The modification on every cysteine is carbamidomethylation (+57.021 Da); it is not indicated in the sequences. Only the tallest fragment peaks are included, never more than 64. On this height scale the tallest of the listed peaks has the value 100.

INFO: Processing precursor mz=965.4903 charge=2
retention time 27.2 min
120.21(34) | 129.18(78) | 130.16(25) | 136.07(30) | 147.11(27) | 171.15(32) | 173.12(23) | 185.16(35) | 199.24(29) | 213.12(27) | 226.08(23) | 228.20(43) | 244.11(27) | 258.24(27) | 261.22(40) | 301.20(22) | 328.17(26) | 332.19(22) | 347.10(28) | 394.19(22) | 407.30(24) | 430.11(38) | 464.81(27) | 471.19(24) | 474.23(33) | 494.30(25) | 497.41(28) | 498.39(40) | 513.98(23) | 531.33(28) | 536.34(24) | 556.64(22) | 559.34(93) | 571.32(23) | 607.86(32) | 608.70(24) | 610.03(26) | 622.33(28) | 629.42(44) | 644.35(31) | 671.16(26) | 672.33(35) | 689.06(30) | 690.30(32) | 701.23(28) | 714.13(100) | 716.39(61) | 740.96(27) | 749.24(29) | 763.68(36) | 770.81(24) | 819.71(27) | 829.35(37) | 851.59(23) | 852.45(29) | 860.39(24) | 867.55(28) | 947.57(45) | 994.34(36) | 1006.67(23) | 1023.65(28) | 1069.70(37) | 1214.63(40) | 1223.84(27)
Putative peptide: FSGGTSGISIGHISPEAANK, 0.80; alternatively FSGGTSGLSIGHISPEAANK, 0.20
Interpreted peaks for the first candidate: y1 = 147.11, y2 = 261.22, y3 = 332.19, y6 = 629.42, y7 = 716.39, y8 = 829.35, y10 = 1023.65, y15++ = 740.96, b13 = 1214.63, b13++ = 607.86, y1-H2O = 129.18, y2-NH3 = 244.11

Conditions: Taxonomy: Buchnera aphidicola str. APS (Acyrthosiphon pisum). Buchnera cells isolated from pea aphids, lysed (lysozyme, EDTA, Triton, DNase), pH 10, 5000g spins, 30,000g pellet in TET buffer; SDS-PAGE bands excised; C18 nanoLC-MS/MS on Orbitrap Fusion, HCD; SEQUEST/Proteome Discoverer. Conditions of this sample: strain: APS (symbiont of Acyrthosiphon pisum); material: Buchnera cells isolated from pea aphids; host: Acyrthosiphon pisum line LSR1, 4th instar. Protein digestion was performed with trypsin. MS used: Orbitrap Fusion. MS2 resolution: low (0.5 m/z tolerance).